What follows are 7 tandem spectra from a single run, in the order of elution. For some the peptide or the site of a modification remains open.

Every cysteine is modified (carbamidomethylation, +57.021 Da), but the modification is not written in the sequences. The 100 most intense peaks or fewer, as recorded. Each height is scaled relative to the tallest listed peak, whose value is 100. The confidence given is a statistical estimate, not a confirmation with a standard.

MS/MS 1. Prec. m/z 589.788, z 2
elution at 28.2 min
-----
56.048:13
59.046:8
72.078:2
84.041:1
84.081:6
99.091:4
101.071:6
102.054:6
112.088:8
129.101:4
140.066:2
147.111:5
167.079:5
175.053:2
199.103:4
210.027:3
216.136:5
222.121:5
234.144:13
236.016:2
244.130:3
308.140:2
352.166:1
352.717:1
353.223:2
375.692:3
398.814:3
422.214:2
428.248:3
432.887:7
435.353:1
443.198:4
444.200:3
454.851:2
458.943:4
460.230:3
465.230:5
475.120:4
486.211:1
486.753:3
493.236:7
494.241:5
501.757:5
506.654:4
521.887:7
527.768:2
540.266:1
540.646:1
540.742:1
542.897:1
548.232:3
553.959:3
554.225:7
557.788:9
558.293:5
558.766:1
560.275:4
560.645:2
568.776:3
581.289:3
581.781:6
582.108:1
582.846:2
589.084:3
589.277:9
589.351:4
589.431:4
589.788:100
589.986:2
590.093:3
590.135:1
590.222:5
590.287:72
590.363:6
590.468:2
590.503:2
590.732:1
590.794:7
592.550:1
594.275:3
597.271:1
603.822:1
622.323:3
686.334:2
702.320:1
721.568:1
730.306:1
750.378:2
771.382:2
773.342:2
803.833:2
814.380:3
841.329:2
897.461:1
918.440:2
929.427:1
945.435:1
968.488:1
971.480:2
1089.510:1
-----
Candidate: [+43.0058]-M[+15.9949]LRPEQMSK - weak
Measured neutral mass: 1177.561 Da
Peak labels: 147.111 -> y(1) +K | 234.144 -> y(2) +S | 493.236 -> y(4) +QM | 460.230 -> b(3) +[+43.0058]-M[+15.9949]LR | 686.334 -> b(5) +PE | 814.380 -> b(6) +Q | 945.435 -> b(7) +M | 129.101 -> y(1)-H2O | 216.136 -> y(2)-H2O | 702.320 -> y(6)-NH3 | 971.480 -> y(8)-NH3 | 443.198 -> b(3)-NH3 | 540.266 -> b(4)-NH3 | 622.323 -> b(5)-CH4SO | 750.378 -> b(6)-CH4SO | 84.081 -> Imm-K-NH3 | 101.071 -> Imm-Q | 102.054 -> Imm-E | 494.241 -> y(4) M+1

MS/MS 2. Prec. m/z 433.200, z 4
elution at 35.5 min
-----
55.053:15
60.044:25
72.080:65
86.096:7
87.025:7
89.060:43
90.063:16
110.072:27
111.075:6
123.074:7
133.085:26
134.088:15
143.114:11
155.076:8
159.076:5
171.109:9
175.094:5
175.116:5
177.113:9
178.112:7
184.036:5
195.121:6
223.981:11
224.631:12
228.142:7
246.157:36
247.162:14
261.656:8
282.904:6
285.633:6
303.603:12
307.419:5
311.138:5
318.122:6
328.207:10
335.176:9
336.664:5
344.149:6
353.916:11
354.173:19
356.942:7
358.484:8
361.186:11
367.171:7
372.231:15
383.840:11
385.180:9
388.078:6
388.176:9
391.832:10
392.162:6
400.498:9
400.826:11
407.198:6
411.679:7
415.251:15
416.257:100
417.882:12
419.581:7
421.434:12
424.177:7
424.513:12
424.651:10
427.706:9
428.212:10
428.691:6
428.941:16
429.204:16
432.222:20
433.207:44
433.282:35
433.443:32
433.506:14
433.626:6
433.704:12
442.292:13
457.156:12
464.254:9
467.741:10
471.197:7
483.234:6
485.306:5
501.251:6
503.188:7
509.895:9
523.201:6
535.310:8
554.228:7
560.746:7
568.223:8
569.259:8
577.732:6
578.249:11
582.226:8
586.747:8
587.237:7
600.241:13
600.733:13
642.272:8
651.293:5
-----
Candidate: none found
Measured neutral mass: 1728.771 Da

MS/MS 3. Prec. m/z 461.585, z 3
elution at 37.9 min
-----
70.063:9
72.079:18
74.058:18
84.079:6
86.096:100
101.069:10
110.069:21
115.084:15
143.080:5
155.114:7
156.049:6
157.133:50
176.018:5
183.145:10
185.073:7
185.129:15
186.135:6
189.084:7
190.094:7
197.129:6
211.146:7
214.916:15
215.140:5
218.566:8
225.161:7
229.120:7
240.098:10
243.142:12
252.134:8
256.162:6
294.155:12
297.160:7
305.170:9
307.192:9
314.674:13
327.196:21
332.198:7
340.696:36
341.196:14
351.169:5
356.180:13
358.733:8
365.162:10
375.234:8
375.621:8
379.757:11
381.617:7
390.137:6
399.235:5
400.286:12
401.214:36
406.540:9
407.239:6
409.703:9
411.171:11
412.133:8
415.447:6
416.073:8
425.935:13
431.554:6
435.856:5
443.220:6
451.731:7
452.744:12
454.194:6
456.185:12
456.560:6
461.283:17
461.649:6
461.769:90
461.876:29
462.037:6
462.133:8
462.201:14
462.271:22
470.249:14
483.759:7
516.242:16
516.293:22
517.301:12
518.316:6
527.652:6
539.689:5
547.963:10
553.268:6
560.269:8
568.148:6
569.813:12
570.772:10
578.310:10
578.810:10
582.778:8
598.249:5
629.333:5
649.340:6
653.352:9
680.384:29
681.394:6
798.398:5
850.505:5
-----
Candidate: AIAAK[+43.0058]QQIDPER - weak
Measured neutral mass: 1381.733 Da
Peak labels: 401.214 -> y(3) +PER | 516.242 -> y(4) +D | 629.333 -> y(5) +I | 443.220 -> y(7)(2+) +QQ | 185.129 -> b(2) +AI | 256.162 -> b(3) +A | 305.170 -> b(6)-NH3(2+) | 157.133 -> a(2) | 70.063 -> Imm-P | 86.096 -> Imm-L/I

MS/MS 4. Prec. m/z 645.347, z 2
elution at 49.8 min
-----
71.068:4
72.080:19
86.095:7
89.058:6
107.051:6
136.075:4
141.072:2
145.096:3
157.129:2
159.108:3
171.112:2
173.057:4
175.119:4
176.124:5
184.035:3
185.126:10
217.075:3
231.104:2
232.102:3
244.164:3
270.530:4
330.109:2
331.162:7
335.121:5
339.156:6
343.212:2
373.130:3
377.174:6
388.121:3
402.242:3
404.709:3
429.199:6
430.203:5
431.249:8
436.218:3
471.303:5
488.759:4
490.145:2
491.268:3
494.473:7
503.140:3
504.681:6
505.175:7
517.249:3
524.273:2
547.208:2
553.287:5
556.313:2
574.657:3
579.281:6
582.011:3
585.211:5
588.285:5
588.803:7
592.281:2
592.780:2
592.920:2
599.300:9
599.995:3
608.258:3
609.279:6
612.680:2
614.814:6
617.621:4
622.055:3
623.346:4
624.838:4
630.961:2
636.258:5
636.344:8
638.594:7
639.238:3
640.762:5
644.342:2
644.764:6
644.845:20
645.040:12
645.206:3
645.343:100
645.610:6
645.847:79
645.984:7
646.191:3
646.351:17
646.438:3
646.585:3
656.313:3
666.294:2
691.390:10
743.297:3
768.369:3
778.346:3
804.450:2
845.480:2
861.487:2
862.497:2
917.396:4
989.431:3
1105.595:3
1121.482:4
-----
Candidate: LAEDGIGYKPAR - very strong
PTMs: none; Backbone bonds with an ion: 9 of 11; Protein match: Small ribosomal subunit protein eS6 (rps6E, I3R5R7); Measured neutral mass: 1288.679 Da
Peak labels: 175.119 -> y(1) +R | 343.212 -> y(3) +PA | 471.303 -> y(4) +K | 691.390 -> y(6) +GY | 861.487 -> y(8) +GI | 431.249 -> y(8)(2+) | 488.759 -> y(9)(2+) +D | 553.287 -> y(10)(2+) +E | 588.803 -> y(11)(2+) +A | 185.126 -> b(2) +LA | 429.199 -> b(4) +ED | 599.300 -> b(6) +GI | 656.313 -> b(7) +G | 636.344 -> precursor-H2O(2+) | 645.343 -> precursor(2+) | 86.095 -> Imm-L/I | 136.075 -> Imm-Y | 645.847 -> precursor(2+) M+1 | 646.351 -> precursor(2+) M+2 | 862.497 -> y(8) M+1

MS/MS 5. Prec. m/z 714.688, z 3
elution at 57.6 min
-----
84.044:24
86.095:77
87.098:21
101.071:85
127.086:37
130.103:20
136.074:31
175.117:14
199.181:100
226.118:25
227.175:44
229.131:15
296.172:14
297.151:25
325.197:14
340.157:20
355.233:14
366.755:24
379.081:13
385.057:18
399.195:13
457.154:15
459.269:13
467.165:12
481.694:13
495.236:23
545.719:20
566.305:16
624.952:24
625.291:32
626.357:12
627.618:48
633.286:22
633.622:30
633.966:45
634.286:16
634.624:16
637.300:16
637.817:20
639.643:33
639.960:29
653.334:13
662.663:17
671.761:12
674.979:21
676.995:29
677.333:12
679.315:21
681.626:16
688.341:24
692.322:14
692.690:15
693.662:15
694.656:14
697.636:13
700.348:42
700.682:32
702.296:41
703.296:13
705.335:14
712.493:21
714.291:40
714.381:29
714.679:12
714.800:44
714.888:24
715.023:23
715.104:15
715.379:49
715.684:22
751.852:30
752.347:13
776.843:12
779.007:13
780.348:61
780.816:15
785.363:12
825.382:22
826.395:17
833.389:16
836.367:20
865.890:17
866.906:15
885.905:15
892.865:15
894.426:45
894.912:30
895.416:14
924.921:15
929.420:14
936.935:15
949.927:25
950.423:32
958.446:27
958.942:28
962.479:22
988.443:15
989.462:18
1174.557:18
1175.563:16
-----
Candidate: IIQGK[+43.0058]GVNDWYHNDLGNR - strong
PTMs: carbamylation on K5; Backbone bonds with an ion: 13 of 17; Protein match: Respiratory nitrate reductase subunit alpha (narG, I3R9M9); Measured neutral mass: 2141.042 Da
Peak labels: 175.117 -> y(1) +R | 459.269 -> y(4) +LGN | 688.341 -> y(6) +ND | 825.382 -> y(7) +H | 988.443 -> y(8) +Y | 1174.557 -> y(9) +W | 702.296 -> y(11)(2+) +ND | 751.852 -> y(12)(2+) +V | 780.348 -> y(13)(2+) +G | 865.890 -> y(14)(2+) +K[+43.0058] | 894.426 -> y(15)(2+) +G | 958.446 -> y(16)(2+) +Q | 676.995 -> y(17)(3+) +I | 227.175 -> b(2) +II | 355.233 -> b(3) +Q | 885.905 -> y(15)-NH3(2+) | 949.927 -> y(16)-NH3(2+) | 833.389 -> b(14)-H2O(2+) | 199.181 -> a(2) | 84.044 -> Imm-Q-NH3 | 86.095 -> Imm-L/I | 101.071 -> Imm-Q | 136.074 -> Imm-Y | 677.333 -> y(17)(3+) M+1 | 752.347 -> y(12)(2+) M+1 | 950.423 -> y(16)-NH3(2+) M+1 | 958.942 -> y(16)(2+) M+1 | 1175.563 -> y(9) M+1

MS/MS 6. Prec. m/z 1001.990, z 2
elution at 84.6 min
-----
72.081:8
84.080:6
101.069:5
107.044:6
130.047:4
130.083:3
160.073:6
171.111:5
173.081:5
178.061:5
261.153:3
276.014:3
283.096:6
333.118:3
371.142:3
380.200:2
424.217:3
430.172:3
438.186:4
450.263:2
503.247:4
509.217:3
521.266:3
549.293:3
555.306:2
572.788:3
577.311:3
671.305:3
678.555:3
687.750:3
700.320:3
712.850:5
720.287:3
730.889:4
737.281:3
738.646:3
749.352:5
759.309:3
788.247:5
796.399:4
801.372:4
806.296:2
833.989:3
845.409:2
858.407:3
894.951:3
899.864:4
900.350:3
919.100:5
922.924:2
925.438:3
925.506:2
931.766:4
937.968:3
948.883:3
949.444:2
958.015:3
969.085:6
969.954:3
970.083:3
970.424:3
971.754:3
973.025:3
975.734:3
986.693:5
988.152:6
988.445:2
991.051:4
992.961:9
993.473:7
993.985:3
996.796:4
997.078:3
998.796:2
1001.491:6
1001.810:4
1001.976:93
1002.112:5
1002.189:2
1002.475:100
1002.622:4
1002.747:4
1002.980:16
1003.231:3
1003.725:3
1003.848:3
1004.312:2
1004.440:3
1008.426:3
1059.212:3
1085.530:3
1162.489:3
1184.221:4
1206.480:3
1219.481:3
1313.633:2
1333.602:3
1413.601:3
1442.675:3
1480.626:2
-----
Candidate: none found
Measured neutral mass: 2001.965 Da

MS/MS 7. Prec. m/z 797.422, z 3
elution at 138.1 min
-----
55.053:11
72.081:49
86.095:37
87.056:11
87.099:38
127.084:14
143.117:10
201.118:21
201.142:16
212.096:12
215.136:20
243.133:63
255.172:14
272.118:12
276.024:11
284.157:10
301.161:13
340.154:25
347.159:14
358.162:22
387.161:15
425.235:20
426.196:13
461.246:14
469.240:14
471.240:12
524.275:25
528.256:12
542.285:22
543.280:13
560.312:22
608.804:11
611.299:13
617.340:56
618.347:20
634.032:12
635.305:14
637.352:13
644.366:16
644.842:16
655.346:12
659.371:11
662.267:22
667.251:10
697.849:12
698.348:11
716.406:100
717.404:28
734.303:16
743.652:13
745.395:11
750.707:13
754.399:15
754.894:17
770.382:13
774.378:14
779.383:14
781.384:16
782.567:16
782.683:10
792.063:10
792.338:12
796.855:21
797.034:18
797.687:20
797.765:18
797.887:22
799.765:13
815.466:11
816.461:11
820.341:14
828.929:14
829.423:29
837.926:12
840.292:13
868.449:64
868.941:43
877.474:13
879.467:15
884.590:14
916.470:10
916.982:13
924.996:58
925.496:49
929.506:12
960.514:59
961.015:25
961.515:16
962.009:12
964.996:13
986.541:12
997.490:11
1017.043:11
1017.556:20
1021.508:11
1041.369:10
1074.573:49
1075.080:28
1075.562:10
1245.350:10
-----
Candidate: ELDLAIDLLDTAVGNVVGVAQSR with a sodium ion in place of a proton (+21.982 Da); the site is not settled - strong
Protein match: 4-aminobutyrate aminotransferase (gabT, I3R6J3); Measured neutral mass: 2389.244 Da
Peak labels: 461.246 -> y(4) | 560.312 -> y(5) +V | 617.340 -> y(6) +G | 716.406 -> y(7) +V | 815.466 -> y(8) +V | 929.506 -> y(9) +N | 986.541 -> y(10) +G | 697.849 -> y(14)(2+) | 754.399 -> y(15)(2+) +L | 868.449 -> y(17)(2+) +DL | 924.996 -> y(18)(2+) +I | 960.514 -> y(19)(2+) +A | 1017.043 -> y(20)(2+) +L | 1074.573 -> y(21)(2+) +D | 243.133 -> b(2) +EL | 358.162 -> b(3) +D | 471.240 -> b(4) +L | 542.285 -> b(5) +A | 770.382 -> b(7) +ID | 543.280 -> y(5)-NH3 | 745.395 -> y(15)-H2O(2+) | 916.470 -> y(18)-NH3(2+) | 340.154 -> b(3)-H2O | 524.275 -> b(5)-H2O | 637.352 -> b(6)-H2O | 215.136 -> a(2) | 72.081 -> Imm-V | 86.095 -> Imm-L/I | 87.056 -> Imm-N | 618.347 -> y(6) M+1 | 698.348 -> y(14)(2+) M+1 | 717.404 -> y(7) M+1 | 754.894 -> y(15)(2+) M+1 | 925.496 -> y(18)(2+) M+1 | 961.015 -> y(19)(2+) M+1 | 961.515 -> y(19)(2+) M+2 | 962.009 -> y(19)(2+) M+3 | 1075.080 -> y(21)(2+) M+1

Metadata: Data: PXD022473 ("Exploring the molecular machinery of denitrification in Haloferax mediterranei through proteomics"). The sample was taken from Haloferax mediterranei ATCC 33500. Conditions of this sample: strain: R-4 (ATCC 33500); material: membrane fraction (detergent micelles); genotype: wild type; treatment: anaerobic with 50 mM nitrate (denitrifying); time: 6 days anaerobic incubation; medium: 20% salt water with 0.5% yeast extract; extract: Triton X-100 solubilised membrane proteins; method: reversed-phase peptide LC, positive ESI QTOF, Auto MS/MS. Proteolysis was carried out with trypsin. Fragmentation technique: CID.